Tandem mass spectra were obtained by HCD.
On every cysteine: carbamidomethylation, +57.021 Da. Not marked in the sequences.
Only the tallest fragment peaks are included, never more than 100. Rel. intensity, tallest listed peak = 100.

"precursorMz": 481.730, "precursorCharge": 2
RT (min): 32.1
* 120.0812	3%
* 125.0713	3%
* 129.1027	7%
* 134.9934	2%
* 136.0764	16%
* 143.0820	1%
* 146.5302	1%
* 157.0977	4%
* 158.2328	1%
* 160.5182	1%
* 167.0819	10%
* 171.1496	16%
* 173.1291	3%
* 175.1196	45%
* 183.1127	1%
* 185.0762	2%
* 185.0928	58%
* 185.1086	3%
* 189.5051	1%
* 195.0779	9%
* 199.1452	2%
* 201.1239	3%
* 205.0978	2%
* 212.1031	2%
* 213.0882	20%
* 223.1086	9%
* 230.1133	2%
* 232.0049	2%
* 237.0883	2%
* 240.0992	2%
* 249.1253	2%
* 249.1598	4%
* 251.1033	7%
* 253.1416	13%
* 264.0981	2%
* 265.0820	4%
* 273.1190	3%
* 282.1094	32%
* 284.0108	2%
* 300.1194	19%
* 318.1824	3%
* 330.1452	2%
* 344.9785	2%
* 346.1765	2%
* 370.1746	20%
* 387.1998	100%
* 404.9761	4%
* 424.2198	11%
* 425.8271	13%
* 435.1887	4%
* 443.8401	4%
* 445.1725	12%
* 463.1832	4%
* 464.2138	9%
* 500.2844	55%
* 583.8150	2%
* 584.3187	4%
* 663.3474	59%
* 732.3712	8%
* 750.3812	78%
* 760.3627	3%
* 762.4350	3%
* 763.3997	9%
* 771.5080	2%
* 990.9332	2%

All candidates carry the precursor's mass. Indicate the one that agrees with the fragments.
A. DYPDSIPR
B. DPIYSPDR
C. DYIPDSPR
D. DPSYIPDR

Best fit: D
Count the b and y ions that match: 2 for A, 5 for B, 2 for C and 9 for D.

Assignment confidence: 90%
Fragment assignments:
  175.1196 y_1
  387.1998 y_3
  500.2844 y_4
  663.3474 y_5
  750.3812 y_6
  424.2198 y_7²⁺
  213.0882 b_2
  300.1194 b_3
  463.1832 b_4
  273.1190 y_2-NH3
  370.1746 y_3-NH3
  732.3712 y_6-H2O
  195.0779 b_2-H2O
  282.1094 b_3-H2O
  445.1725 b_4-H2O
  185.0928 a_2
  435.1887 a_4
  223.1086 int SY-CO
  251.1033 int SY
  136.0764 immonium Y